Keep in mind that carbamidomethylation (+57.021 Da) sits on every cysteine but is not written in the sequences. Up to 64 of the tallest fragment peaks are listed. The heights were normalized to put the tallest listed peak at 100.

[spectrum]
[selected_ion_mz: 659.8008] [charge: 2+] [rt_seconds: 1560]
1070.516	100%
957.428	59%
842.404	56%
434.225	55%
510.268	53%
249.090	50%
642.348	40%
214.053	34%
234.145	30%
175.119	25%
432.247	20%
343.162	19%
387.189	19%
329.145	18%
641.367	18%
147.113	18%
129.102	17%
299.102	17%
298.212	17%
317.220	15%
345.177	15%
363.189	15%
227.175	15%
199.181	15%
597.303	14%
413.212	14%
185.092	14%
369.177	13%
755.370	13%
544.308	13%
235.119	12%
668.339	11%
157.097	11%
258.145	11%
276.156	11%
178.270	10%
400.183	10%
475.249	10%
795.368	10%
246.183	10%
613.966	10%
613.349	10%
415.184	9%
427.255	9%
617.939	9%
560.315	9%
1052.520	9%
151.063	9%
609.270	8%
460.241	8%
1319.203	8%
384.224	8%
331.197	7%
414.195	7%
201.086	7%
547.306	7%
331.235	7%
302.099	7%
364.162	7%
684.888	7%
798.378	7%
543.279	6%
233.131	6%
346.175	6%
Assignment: TM(+15.99)LDSSASPHEK
Estimated probability: 0.99
Modified residues: oxidation on M2 | Chemical formula: C53H87N15O22S | Calculated monoisotopic mass: 1317.5871 Da | Bond coverage: 10 of 11 | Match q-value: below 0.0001 | Measured neutral mass: 1317.587 Da | Order not shown by the fragments: T1-M2
Peak identities:
147.11 y1
276.16 y2
413.21 y3
510.27 y4
597.30 y5
668.34 y6
755.37 y7
842.40 y8
957.43 y9
1070.52 y10
249.09 b2
129.10 y1-H2O
258.15 y2-H2O
185.09 b2-CH4SO
343.16 internal SASP
364.16 internal PHE

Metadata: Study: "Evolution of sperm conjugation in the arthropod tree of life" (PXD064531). Sample conditions: organism: Cuerna striata; material: spermatostyles (pooled from several males); extract: SDS-PAGE gel slice, in-gel tryptic digest; fraction: gel slice 2. Digestion: trypsin. Mass spectrometer: Orbitrap Fusion Lumos.